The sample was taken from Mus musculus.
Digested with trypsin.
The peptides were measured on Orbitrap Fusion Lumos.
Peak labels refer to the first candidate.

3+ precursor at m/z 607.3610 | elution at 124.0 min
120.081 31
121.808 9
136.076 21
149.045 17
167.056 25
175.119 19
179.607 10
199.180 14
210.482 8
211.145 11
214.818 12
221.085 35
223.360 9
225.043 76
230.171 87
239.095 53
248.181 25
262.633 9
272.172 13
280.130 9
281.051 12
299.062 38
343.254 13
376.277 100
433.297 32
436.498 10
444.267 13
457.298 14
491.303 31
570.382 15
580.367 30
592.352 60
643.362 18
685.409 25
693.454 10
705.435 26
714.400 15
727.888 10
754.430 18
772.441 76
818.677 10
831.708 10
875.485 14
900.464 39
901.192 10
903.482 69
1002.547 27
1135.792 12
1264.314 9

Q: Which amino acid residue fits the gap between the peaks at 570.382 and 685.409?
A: The gap amounts to 115.027; the matching residue is aspartate (D) at residue mass 115.027.

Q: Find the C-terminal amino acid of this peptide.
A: Lysine, i.e. K.

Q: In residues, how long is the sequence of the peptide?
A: The peptide is 12 residues long.

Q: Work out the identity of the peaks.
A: 376.277 = y(1) | 491.303 = y(2) | 592.352 = y(3) | 705.435 = y(4) | 457.298 = b(2) | 570.382 = b(3) | 685.409 = b(4) | 772.441 = b(5) | 903.482 = b(6) | 1002.547 = b(7) | 754.430 = b(5)-H2O | 875.485 = a(6) | 230.171 = whole tag

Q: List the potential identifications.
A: (+229.16)-NLLDSMVLITDK(+229.16)
Est. probability: 98%
Also possible: n/a

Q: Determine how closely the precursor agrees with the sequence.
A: Computed m/z 607.3583, giving +4.4 ppm error.

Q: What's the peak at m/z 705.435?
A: That's y(4) at m/z 705.435, in other words the last 4 residues (ITDK), charge 1+.

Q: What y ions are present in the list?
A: y1, y2, y3 and y4.

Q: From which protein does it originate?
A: Glypican-1 (Gpc1, Q9QZF2), residues 291 to 302.